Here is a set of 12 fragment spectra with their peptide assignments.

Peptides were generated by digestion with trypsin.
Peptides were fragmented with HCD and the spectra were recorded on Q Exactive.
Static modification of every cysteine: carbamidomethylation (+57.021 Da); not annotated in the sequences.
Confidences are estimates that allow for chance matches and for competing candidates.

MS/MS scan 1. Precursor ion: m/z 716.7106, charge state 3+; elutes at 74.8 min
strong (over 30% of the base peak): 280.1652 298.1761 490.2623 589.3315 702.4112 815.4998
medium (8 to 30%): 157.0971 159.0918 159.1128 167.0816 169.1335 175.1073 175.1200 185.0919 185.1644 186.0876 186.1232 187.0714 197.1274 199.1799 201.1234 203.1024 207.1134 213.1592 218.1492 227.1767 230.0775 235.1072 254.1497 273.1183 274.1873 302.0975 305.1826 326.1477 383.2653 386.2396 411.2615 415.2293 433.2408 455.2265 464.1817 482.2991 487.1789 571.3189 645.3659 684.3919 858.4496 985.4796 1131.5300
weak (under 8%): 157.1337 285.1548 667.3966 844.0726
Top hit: TTPSIIAYANDGEILVGQSAK (90%)
Fragment assignments: 157.10 is int(VG); 175.11 is a2; 185.09 is b2-H2O; 185.16 is int(LV-CO); 186.09 is int(AN); 187.07 is int(GE); 199.18 is int(II-CO); 201.12 is y2-NH3; 203.10 is b2; 207.11 is int(AY-CO); 213.16 is int(LV); 218.15 is y2; 227.18 is int(II); 230.08 is int(ND); 235.11 is int(AY); 273.12 is int(GQS); 280.17 is int(PSI-H2O); 285.15 is int(VGQ); 298.18 is int(PSI); 302.10 is int(DGE); 305.18 is y3; 383.27 is int(ILVG); 411.26 is int(PSII); 415.23 is y4-H2O; 433.24 is y4; 482.30 is int(PSIIA); 490.26 is y5; 571.32 is y6-H2O; 589.33 is y6; 684.39 is b7; 702.41 is y7; 815.50 is y8

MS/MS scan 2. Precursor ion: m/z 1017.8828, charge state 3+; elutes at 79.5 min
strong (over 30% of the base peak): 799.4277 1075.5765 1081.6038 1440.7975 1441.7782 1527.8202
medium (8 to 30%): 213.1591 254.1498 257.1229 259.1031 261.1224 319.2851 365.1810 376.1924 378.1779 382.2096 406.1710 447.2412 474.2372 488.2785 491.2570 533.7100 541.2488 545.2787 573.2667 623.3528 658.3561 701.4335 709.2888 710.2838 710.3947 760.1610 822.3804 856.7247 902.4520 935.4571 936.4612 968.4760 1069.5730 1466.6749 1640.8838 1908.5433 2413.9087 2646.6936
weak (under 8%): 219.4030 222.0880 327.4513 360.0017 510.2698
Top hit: SGNFLALAQPGVQQLSPYVPGKPVDELAR (90%)
Fragment assignments: 254.15 is int(PGV); 257.12 is int(QQ); 259.10 is b3; 261.12 is int(PY); 378.18 is a4; 382.21 is int(QPGV); 406.17 is b4; 488.28 is y4; 573.27 is b6-NH3; 623.35 is int(PGVQQL); 799.43 is y7; 1075.58 is y20++; 1081.60 is y10; 1440.80 is y13; 1527.82 is y14; 1640.88 is y15

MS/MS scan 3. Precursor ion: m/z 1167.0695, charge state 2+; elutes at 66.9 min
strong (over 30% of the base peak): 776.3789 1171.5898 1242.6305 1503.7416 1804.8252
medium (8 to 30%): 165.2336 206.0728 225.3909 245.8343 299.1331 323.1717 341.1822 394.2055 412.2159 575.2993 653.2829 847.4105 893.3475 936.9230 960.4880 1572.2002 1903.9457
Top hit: GLSTAVGDEGGFAPNLASNEDALK (90%)
Fragment assignments: 341.18 is b4-H2O; 412.22 is b5-H2O; 575.30 is y5; 776.38 is y7; 847.41 is y8; 960.49 is y9; 1171.59 is y11; 1242.63 is y12; 1503.74 is y15; 1804.83 is y18

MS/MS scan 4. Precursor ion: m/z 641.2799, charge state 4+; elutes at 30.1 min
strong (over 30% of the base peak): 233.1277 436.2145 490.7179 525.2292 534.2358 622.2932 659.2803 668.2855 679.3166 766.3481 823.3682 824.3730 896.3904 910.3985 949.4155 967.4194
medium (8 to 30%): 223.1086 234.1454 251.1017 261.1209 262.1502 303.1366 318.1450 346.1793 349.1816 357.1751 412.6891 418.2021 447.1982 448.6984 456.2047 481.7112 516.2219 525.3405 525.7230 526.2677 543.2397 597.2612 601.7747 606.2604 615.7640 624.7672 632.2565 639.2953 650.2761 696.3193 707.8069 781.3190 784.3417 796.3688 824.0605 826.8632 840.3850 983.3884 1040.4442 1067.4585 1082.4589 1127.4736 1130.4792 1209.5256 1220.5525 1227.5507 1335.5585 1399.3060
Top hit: GRHGSGSGQSSSYSPYGSGSGWSSSR (99%)
Fragment assignments: 223.11 is int(SY-CO); 233.13 is int(PY-CO); 251.10 is int(SY); 261.12 is int(PY); 262.15 is y2; 303.14 is y5-NH3++; 318.15 is int(PYG); 349.18 is y3; 412.69 is b9++; 418.20 is y4-H2O; 436.21 is y4; 447.20 is b10-H2O++; 456.20 is b10++; 490.72 is b11-H2O++; 534.24 is b12-H2O++; 543.24 is b12++; 615.76 is b13-H2O++; 622.29 is y5; 624.77 is b13++; 639.30 is b7; 659.28 is b14-H2O++; 668.29 is b14++; 679.32 is y6; 696.32 is b8; 707.81 is b15-H2O++; 766.35 is y7; 823.37 is y8; 824.37 is b9; 826.86 is b17++; 910.40 is y9; 949.42 is y10-H2O; 967.42 is y10; 1067.46 is b12-H2O; 1130.48 is y11; 1209.53 is y12-H2O; 1227.55 is y12; 1335.56 is b14

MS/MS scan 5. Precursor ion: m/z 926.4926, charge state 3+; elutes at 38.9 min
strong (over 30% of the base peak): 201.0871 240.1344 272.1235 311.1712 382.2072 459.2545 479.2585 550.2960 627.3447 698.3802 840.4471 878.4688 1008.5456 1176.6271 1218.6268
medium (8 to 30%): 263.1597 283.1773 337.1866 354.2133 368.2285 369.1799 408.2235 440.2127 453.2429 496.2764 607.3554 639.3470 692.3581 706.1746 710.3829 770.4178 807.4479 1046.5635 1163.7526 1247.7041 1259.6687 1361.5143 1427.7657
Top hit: AEAAPAAAAPAPAAKAEAAPAPAAAAPAPSGAK (90%)
Fragment assignments: 201.09 is b2; 240.13 is int(AAP); 272.12 is b3; 311.17 is int(AAPA); 337.19 is int(APAP); 368.23 is int(PAAK); 382.21 is int(PAAAA); 408.22 is int(PAPAA); 440.21 is b5; 459.25 is y5; 479.26 is int(PAAAAP); 627.34 is y7; 698.38 is y8; 840.45 is y10; 1008.55 is y12; 1176.63 is y14; 1259.67 is b15

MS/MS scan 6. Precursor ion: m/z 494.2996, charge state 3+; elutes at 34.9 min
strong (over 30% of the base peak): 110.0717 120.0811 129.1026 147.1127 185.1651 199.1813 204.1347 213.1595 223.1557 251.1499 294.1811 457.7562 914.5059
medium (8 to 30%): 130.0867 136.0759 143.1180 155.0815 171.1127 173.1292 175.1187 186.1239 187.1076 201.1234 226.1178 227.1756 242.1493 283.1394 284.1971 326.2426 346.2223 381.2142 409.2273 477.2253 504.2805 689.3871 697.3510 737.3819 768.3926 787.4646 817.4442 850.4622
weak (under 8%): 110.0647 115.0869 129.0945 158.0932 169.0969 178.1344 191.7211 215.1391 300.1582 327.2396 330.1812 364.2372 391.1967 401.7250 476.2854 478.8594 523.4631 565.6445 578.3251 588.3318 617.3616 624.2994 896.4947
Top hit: VILLGAPGAGKGTQAK (90%)
Fragment assignments: 129.10 is y1-H2O; 130.09 is y1-NH3; 147.11 is y1; 185.17 is a2; 201.12 is y2-NH3; 213.16 is b2; 226.12 is int(GAP); 242.15 is int(LGA); 283.14 is int(GAPG); 284.20 is int(LLG); 326.24 is b3; 409.23 is y9++; 457.76 is y10++; 504.28 is y5; 578.33 is y13++; 689.39 is y7; 817.44 is y9; 896.49 is y10-H2O; 914.51 is y10

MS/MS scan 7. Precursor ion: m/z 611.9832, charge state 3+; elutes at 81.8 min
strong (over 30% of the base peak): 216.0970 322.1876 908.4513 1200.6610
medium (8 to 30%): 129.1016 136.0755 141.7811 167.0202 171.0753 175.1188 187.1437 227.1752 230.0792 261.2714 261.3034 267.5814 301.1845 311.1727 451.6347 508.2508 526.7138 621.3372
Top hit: NTLLAADNIGETIADFR (90%)
Fragment assignments: 175.12 is y1; 216.10 is b2; 227.18 is int(LL); 230.08 is int(DN); 301.18 is a3; 311.17 is y5++; 322.19 is y2; 508.25 is y4; 621.34 is y5; 908.45 is y8

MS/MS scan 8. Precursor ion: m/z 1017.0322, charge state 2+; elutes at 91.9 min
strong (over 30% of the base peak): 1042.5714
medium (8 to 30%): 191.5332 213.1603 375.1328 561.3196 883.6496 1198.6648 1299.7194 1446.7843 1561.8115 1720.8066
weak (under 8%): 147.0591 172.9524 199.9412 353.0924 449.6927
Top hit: VLMQDFTGVPAVVDLAAMR (90%)
Fragment assignments: 213.16 is b2; 375.13 is int(MQD); 561.32 is y5; 1042.57 is y10; 1198.66 is y12; 1299.72 is y13; 1446.78 is y14; 1561.81 is y15

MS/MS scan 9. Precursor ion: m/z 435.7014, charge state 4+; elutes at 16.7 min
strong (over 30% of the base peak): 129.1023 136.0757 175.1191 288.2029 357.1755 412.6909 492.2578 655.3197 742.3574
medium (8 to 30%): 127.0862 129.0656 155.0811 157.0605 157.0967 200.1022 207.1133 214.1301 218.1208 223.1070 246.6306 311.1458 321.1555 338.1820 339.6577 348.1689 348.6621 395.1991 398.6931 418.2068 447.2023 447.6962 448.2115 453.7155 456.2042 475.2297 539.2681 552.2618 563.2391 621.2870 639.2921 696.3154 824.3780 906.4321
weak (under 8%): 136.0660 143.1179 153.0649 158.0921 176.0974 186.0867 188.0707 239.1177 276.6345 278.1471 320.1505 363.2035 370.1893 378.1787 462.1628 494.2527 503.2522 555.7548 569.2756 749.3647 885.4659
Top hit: GRHGSGSGQSSSYGPYR (99%)
Fragment assignments: 127.09 is int(GP-CO); 136.08 is imm. Y; 155.08 is int(GP); 158.09 is y1-NH3; 175.12 is y1; 176.10 is b3++; 186.09 is int(GQ); 214.13 is b2; 218.12 is y3++; 239.12 is b5-H2O++; 246.63 is y4++; 276.63 is b6++; 311.15 is b7-H2O++; 320.15 is b7++; 321.16 is y2-NH3; 338.18 is y2; 339.66 is b8-H2O++; 348.66 is b8++; 412.69 is b9++; 418.21 is y3-NH3; 447.20 is b10-H2O++; 447.70 is b10-NH3++; 456.20 is b10++; 475.23 is y4-NH3; 492.26 is y4; 552.26 is b6; 621.29 is b7-H2O; 639.29 is b7; 655.32 is y5; 696.32 is b8; 742.36 is y6; 824.38 is b9

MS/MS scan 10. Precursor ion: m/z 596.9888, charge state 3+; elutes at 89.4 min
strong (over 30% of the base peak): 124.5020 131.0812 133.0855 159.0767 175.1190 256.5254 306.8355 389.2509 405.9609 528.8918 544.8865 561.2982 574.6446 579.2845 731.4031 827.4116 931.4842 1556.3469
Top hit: SAVGLGM(ox)LLAEGIGDTIR (90%)
Fragment assignments: 131.08 is a2; 159.08 is b2; 175.12 is y1; 389.25 is y3; 561.30 is y5; 731.40 is y7; 931.48 is y9

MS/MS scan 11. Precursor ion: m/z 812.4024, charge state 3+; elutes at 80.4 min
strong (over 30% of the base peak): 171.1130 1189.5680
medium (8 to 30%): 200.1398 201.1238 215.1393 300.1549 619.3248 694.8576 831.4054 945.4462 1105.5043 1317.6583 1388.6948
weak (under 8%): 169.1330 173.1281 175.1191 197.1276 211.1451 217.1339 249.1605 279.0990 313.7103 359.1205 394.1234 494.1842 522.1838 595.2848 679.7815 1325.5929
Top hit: GLELGADDYLAKPFNPDELMAR (90%)
Fragment assignments: 171.11 is b2; 175.12 is y1; 200.14 is int(AK); 279.10 is int(DY); 300.15 is b3; 359.12 is int(GADD); 394.12 is int(DDY); 595.28 is y10++; 619.32 is y5; 694.86 is y12++; 831.41 is y7; 945.45 is y8; 1189.57 is y10; 1317.66 is y11; 1388.69 is y12

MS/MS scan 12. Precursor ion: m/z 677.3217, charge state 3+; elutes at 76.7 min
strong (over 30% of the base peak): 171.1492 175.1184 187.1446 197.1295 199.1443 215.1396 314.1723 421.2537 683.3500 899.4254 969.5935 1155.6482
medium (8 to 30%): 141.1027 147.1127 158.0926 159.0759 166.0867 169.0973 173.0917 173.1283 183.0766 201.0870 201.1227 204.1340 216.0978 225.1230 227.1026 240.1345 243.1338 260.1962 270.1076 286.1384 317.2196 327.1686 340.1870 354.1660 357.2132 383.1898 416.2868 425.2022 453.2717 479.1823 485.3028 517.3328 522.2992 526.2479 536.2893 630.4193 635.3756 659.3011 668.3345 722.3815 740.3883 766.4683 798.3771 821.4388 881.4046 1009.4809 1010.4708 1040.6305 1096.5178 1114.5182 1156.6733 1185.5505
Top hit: EIEASFPAASQTDFDFVR (99%)
Fragment assignments: 158.09 is y1-NH3; 175.12 is y1; 215.14 is a2; 225.12 is b2-H2O; 240.13 is int(PAA); 243.13 is b2; 314.17 is int(IEA); 327.17 is int(PAAS); 354.17 is b3-H2O; 421.25 is y3; 425.20 is b4-H2O; 659.30 is b6-H2O; 683.35 is y5; 798.38 is y6; 899.43 is y7; 1009.48 is y8-H2O; 1114.52 is y9; 1185.55 is y10